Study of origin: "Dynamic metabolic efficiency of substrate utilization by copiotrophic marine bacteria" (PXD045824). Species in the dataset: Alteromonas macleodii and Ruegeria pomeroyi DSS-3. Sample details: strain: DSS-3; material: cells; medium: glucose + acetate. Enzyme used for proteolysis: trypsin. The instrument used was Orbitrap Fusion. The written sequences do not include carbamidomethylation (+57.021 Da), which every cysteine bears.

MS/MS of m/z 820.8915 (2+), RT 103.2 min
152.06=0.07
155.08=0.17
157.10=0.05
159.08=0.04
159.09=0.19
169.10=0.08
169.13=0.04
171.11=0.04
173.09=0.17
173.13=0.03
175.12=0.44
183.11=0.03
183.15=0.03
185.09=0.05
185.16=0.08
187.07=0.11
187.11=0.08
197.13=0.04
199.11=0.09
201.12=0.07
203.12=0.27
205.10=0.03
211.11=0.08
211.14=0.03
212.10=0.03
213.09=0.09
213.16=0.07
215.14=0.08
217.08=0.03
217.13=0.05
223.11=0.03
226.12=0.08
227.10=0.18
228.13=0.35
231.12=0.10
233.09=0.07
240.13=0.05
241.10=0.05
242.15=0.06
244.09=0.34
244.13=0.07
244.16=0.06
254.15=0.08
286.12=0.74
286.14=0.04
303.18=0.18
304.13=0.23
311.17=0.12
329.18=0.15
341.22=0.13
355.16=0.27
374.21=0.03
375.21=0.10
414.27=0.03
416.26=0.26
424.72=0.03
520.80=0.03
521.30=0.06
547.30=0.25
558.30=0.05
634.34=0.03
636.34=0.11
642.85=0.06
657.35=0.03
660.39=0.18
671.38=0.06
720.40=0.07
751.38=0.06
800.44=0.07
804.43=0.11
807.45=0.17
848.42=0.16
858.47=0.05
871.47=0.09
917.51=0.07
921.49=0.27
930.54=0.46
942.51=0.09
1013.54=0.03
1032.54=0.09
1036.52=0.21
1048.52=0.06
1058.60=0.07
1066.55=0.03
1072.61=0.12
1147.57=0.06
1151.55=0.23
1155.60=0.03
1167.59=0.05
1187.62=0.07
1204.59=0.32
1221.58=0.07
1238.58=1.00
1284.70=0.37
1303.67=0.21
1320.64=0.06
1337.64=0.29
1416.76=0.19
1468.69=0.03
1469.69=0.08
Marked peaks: 175.12 = y1 +R, 303.18 = y2 +Q, 416.26 = y3 +L, 547.30 = y4 +M, 660.39 = y5 +L, 807.45 = y6 +F, 921.49 = y7 +N, 1036.52 = y8 +D, 1151.55 = y9 +D, 1238.58 = y10 +S, 1337.64 = y11 +V, 1468.69 = y12 +M, 173.09 = b2 +AT, 304.13 = b3 +M, 155.08 = b2-18, 286.12 = b3-18, 375.21 = internal NFL
Match: ATMVSDDNFLMLQR (very strong)
Formula: C69H113N19O23S2 | Precursor error: -0.8 ppm | Explained intensity: 39% | Bond coverage: 12 of 13 | Protein: Phytase-like domain-containing protein (SPO0125, Q5LWS5) | Taxon: Ruegeria pomeroyi | Observed mass: 1639.768 Da | Residues the ladder does not order: A1-T2